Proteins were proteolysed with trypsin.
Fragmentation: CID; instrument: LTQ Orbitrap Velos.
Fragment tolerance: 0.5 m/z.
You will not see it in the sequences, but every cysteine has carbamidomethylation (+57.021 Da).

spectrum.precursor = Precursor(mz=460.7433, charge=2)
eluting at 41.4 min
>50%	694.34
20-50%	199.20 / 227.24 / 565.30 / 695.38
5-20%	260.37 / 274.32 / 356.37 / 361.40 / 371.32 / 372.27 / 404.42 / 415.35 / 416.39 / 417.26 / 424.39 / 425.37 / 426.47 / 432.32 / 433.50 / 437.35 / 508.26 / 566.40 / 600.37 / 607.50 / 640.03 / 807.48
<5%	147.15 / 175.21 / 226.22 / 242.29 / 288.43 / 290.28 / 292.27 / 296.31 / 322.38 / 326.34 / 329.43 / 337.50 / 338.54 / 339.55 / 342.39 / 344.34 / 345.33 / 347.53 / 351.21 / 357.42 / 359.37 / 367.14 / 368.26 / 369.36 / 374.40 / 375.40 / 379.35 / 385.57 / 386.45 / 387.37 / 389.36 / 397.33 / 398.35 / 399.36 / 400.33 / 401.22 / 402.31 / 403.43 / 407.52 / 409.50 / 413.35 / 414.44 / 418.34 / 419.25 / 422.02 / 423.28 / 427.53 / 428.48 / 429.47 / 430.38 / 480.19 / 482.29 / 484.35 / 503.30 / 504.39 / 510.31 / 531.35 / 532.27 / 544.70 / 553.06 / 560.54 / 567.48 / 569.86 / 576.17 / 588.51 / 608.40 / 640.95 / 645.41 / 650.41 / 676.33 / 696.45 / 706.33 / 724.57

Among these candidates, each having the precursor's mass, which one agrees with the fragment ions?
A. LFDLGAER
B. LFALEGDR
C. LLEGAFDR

Select C (LLEGAFDR).

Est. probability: 99%
Identified fragments: y1 (175.21); a2 (199.20); b2 (227.24); y2 (290.28); b3 (356.37); b3 iso1 (357.42); b4 (413.35); y3 (437.35); b5 (484.35); y5 (565.30); y6-H2O (676.33); y6 (694.34); y6 iso1 (695.38); y7 (807.48)